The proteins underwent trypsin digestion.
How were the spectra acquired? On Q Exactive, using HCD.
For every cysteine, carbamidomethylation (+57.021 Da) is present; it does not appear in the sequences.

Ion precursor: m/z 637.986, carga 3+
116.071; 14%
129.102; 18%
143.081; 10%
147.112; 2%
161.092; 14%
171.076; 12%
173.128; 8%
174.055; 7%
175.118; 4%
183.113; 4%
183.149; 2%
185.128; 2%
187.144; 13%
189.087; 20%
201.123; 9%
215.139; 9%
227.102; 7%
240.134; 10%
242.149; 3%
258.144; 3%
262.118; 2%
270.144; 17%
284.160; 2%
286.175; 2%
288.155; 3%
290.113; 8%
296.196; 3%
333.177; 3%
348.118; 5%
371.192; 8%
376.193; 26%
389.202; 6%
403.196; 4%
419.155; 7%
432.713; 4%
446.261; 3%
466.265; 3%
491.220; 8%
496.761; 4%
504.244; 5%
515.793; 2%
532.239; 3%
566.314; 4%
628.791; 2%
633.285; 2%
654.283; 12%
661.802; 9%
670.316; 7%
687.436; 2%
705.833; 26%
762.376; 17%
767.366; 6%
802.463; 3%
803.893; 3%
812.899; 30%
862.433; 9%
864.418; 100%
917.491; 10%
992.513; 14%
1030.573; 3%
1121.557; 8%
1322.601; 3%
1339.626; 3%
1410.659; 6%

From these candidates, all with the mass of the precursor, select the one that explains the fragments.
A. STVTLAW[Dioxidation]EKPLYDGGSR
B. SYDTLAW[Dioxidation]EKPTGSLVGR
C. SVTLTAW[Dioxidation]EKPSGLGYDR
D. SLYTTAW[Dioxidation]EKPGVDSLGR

Answer A: STVTLAW[Dioxidation]EKPLYDGGSR.

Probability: 90%
Peaks accounted for:
864.418 y8
812.899 y14 2+
705.833 y12 2+
376.193 y4
189.087 b2
270.144 b3-H2O
762.376 y13 2+
161.092 a2
992.513 y9
187.144 int TL-CO
171.076 b2-H2O
654.283 y6
240.134 int EK-H2O
862.433 y15 2+
215.139 int TL
661.802 y11-NH3 2+
201.123 int TV
1121.557 y10
173.128 int TV-CO
290.113 int AW[Dioxidation]
371.192 b4-H2O
491.220 y5
419.155 int AW[Dioxidation]E
670.316 y11 2+
767.366 y7
1410.659 y12
389.202 b4
348.118 int W[Dioxidation]E
504.244 int TLAW[Dioxidation]
496.761 y9 2+
403.196 int LAW[Dioxidation]
432.713 y8 2+
183.113 int TV-H2O
175.118 y1
258.144 int EK
1339.626 y11
532.239 int LAW[Dioxidation]E
1322.601 y11-NH3
803.893 y14-H2O 2+
288.155 b3
185.128 int LA
286.175 int TLA
262.118 int AW[Dioxidation]-CO